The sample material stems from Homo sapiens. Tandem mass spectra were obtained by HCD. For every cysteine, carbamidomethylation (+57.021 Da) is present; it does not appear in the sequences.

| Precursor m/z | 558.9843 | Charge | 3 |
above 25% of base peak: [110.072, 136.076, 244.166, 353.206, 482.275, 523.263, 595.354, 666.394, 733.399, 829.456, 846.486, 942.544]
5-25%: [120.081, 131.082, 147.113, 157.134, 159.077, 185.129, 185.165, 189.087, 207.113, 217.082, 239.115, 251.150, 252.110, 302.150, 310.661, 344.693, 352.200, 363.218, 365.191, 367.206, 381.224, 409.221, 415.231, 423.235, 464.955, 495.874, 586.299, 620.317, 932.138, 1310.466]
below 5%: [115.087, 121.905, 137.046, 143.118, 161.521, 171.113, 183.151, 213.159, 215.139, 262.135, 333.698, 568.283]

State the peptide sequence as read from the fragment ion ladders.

The precursor appears at m/z 558.9843 with charge 3+; its neutral mass is 1673.931 Da.

For the y series, read from the C-terminus and start from water plus a proton (19.018):
y1 147.113: +128.095 = K
y2 244.166: +97.053 = P
y3 381.224: +137.058 = H
y4 482.275: +101.051 = T
y5 595.354: +113.079 = L/I
y6 666.394: +71.040 = A
y7 829.456: +163.062 = Y
y8 942.544: +113.088 = L/I
From the last y ion up to MH+: 732.39 = an open gap

b series (read from the N-terminus; start 1.007, a proton):
b2 159.077: +158.070 = perhaps A + S, or G + T (order unknown)
b4 409.221: +250.144 = perhaps H + L/I (order unknown)
b5 523.263: +114.042 = N
b6 620.317: +97.054 = P
b7 733.399: +113.082 = L/I
b8 846.486: +113.087 = L/I

These singly charged ions give only part of the sequence: {158.070}{250.144}NPLLYALTHPK. L = Leu or Ile.

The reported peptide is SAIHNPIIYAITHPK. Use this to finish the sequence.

Gap 158.070 -> SA (158.069)
Gap 250.144 -> IH (250.143)
Calculated mass 1673.925 Da; observed 1673.931 Da.

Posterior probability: 0.99
Assignments:
mz,ion
110.072,imm H
131.082,a2+
136.076,imm Y
147.113,y1+
157.134,AI-CO internal
159.077,b2+
185.129,AI internal
215.139,IT internal
239.115,TH internal
244.166,y2+
251.150,IH internal
252.110,HN internal
262.135,b5++
302.150,b6-NH3++
310.661,b6++
333.698,y6++
352.200,ITH internal
365.191,IHN internal
367.206,b7++
381.224,y3+
409.221,b4+
415.231,y7++
423.235,AITH internal
482.275,y4+
523.263,b5+
595.354,y5+
620.317,b6+
666.394,y6+
733.399,b7+
829.456,y7+
846.486,b8+
942.544,y8+